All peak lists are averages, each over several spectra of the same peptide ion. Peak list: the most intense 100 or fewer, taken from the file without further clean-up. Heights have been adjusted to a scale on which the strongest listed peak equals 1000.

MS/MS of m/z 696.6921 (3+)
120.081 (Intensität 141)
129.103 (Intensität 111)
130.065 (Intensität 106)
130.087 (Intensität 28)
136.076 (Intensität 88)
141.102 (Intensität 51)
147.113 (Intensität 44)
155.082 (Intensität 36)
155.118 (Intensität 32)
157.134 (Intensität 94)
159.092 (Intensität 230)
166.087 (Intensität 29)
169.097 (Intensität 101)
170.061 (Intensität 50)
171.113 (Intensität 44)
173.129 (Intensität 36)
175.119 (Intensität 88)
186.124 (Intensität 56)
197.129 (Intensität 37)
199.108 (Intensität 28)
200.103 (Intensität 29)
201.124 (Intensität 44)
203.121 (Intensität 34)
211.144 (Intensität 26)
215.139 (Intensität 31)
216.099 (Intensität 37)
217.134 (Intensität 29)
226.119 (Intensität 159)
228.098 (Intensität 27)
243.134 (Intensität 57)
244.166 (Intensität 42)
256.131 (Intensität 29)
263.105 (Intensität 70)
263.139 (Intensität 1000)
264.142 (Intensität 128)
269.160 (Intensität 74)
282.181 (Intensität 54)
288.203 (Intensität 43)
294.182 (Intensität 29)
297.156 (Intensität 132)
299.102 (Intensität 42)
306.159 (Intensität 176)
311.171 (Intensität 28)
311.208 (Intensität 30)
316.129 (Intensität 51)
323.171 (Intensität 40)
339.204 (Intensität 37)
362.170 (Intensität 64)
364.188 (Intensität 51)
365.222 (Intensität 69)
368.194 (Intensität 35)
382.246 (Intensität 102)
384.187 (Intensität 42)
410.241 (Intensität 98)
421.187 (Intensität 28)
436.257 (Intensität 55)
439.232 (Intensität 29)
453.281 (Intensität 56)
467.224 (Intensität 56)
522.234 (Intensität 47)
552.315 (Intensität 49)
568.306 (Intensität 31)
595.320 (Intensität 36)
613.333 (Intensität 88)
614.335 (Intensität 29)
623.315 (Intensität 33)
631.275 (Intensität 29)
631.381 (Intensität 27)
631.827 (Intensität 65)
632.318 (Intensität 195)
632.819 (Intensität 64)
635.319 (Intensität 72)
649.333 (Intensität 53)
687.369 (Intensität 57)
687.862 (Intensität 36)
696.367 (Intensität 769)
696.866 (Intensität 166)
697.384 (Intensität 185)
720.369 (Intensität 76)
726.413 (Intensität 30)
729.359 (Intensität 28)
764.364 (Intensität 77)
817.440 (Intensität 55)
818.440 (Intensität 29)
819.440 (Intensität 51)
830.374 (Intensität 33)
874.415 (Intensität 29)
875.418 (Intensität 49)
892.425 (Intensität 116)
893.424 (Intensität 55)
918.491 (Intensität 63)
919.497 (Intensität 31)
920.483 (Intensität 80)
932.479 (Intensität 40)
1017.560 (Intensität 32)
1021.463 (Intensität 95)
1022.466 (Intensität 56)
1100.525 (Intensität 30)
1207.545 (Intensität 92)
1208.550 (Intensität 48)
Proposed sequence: AGPALAAGC(cam)TMVLKPASQTPF, 90%
Modifications: carbamidomethylation on C9
Formula: C92H150N24O27S2
Calculated mass: 2087.0544 Da
Labelled peaks: 120.081 imm(F), 166.087 y1, 200.103 int(AAG), 226.119 b3, 256.131 int(PAS), 263.139 y2, 264.142 y2 isotope, 269.160 a4, 282.181 int(PAL), 297.156 b4, 339.204 int(GPAL), 364.188 y3, 382.246 a5, 384.187 int(PASQ), 410.241 b5, 552.315 b7, 729.359 y7-H2O, 1100.525 b12

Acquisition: This one is from Escherichia coli. The spectra were recorded with HCD fragmentation.